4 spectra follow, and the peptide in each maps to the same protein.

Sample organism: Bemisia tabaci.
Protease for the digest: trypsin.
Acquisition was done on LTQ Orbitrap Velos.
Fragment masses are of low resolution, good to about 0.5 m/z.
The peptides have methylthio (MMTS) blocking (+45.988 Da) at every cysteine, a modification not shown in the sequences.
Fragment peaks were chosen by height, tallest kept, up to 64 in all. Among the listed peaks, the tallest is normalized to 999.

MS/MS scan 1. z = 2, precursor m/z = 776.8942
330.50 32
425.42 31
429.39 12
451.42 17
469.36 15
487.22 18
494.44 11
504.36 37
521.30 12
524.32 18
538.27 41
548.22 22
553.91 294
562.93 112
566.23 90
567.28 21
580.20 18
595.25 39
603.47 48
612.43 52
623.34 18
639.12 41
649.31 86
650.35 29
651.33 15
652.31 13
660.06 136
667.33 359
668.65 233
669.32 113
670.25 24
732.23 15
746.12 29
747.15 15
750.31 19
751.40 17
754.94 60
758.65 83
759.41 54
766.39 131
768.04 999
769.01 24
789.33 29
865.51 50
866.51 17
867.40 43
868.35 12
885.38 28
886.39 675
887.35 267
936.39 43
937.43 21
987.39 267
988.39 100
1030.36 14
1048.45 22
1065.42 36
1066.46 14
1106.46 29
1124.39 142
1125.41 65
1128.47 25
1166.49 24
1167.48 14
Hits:
  TDIVHTPGHAVSYR (99%)
Assignments: [(538.27, "a5"), (548.22, "b5-H2O"), (553.91, "y10-H2O++"), (562.93, "y10++"), (566.23, "b5"), (567.28, "b5 13C"), (595.25, "y5"), (612.43, "y11++"), (649.31, "b6-H2O"), (650.35, "b6-H2O 13C"), (660.06, "y12-H2O++"), (667.33, "b6"), (668.65, "y12++"), (768.04, "precursor-H2O++"), (789.33, "y7"), (886.39, "y8"), (887.35, "y8 13C"), (987.39, "y9"), (988.39, "y9 13C"), (1106.46, "y10-H2O"), (1124.39, "y10"), (1125.41, "y10 13C"), (1128.47, "b11")]

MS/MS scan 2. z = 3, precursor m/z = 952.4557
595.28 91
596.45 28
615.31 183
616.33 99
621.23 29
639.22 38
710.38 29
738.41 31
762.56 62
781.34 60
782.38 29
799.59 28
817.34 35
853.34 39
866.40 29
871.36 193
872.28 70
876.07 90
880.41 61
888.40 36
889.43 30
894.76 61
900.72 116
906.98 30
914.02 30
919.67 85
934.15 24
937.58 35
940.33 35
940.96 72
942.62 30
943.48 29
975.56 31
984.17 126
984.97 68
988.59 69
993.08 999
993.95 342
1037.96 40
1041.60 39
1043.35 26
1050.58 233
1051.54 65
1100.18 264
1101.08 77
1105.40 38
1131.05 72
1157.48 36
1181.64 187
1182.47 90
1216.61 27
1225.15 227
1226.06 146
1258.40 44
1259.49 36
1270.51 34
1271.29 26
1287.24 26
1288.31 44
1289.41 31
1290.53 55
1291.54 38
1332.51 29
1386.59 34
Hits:
  VGSYSYVDPHGAVHQTNYVADSLGYR (99%)
Assignments: [(595.28, "y5"), (596.45, "y5 13C"), (710.38, "y6"), (762.56, "y13++"), (781.34, "y7"), (782.38, "y7 13C"), (853.34, "b8-H2O"), (871.36, "b8"), (872.28, "b8 13C"), (876.07, "y16++"), (880.41, "y8"), (900.72, "y24+++"), (906.98, "b17++"), (919.67, "y25+++"), (984.17, "y18-H2O++"), (988.59, "b18++"), (993.08, "y18++"), (1037.96, "b19++"), (1050.58, "y19++"), (1100.18, "y20++"), (1105.40, "b10"), (1131.05, "b21++"), (1157.48, "y10"), (1181.64, "y21++"), (1225.15, "y22++"), (1386.59, "y12")]

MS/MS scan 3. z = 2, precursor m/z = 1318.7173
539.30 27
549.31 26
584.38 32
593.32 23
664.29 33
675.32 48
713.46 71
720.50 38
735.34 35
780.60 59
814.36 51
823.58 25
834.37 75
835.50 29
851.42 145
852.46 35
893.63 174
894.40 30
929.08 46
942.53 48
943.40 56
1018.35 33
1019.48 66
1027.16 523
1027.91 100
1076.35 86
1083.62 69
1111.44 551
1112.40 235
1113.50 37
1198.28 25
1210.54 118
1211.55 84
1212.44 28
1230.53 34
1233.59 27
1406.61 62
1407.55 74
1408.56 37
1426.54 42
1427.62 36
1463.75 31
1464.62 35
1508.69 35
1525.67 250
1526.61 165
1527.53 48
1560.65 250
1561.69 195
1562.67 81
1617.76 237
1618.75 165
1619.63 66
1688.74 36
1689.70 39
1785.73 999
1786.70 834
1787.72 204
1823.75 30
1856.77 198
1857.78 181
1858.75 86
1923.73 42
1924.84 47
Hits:
  VAANDLPVAPAGPGPVVPAETPEVVAAK (99%)
Assignments: [(664.29, "b7-NH3"), (713.46, "y7"), (814.36, "y8"), (834.37, "b9-NH3"), (835.50, "b9-NH3 13C"), (851.42, "b9"), (852.46, "b9 13C"), (893.63, "y19++"), (929.08, "y20++"), (943.40, "y9"), (1019.48, "b11"), (1027.16, "y22++"), (1076.35, "b12"), (1083.62, "y23++"), (1111.44, "y11"), (1112.40, "y11 13C"), (1198.28, "y25++"), (1210.54, "y12"), (1211.55, "y12 13C"), (1230.53, "b14"), (1233.59, "y26++"), (1406.61, "y14"), (1426.54, "b16"), (1427.62, "b16 13C"), (1463.75, "y15"), (1464.62, "y15 13C"), (1508.69, "b17-NH3"), (1525.67, "b17"), (1526.61, "b17 13C"), (1560.65, "y16"), (1561.69, "y16 13C"), (1617.76, "y17"), (1618.75, "y17 13C"), (1688.74, "y18"), (1689.70, "y18 13C"), (1785.73, "y19"), (1786.70, "y19 13C"), (1856.77, "y20"), (1857.78, "y20 13C"), (1923.73, "b21"), (1924.84, "b21 13C")]

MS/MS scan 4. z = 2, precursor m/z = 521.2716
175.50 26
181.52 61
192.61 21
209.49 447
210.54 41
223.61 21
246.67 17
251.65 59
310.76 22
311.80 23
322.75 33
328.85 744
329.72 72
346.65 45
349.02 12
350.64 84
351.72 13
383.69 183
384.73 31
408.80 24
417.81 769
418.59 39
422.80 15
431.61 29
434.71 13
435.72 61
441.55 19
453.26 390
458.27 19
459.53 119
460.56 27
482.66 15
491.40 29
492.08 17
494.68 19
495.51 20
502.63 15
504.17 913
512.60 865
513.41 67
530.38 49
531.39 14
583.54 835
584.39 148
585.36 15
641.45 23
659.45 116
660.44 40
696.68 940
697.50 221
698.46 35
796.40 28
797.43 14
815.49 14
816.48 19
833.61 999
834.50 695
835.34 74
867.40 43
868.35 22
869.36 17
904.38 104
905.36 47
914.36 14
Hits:
  HAHLAEHAR (99%)
Assignments: [(175.50, "y1"), (181.52, "a2"), (209.49, "b2"), (383.69, "y3"), (384.73, "y3 13C"), (459.53, "b4"), (460.56, "b4 13C"), (530.38, "b5"), (531.39, "b5 13C"), (583.54, "y5"), (584.39, "y5 13C"), (641.45, "b6-H2O"), (659.45, "b6"), (660.44, "b6 13C"), (696.68, "y6"), (697.50, "y6 13C"), (833.61, "y7"), (834.50, "y7 13C"), (904.38, "y8"), (905.36, "y8 13C")]

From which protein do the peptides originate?
Cuticle protein (BEMITA_LOCUS7661, A0A9P0ACN5).

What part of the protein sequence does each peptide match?
VGSYSYVDPHGAVHQTNYVADSLGYR (111-136), VAANDLPVAPAGPGPVVPAETPEVVAAK (137-164), HAHLAEHAR (418-426), TDIVHTPGHAVSYR (496-509).

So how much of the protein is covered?
77 of 514 residues (15%).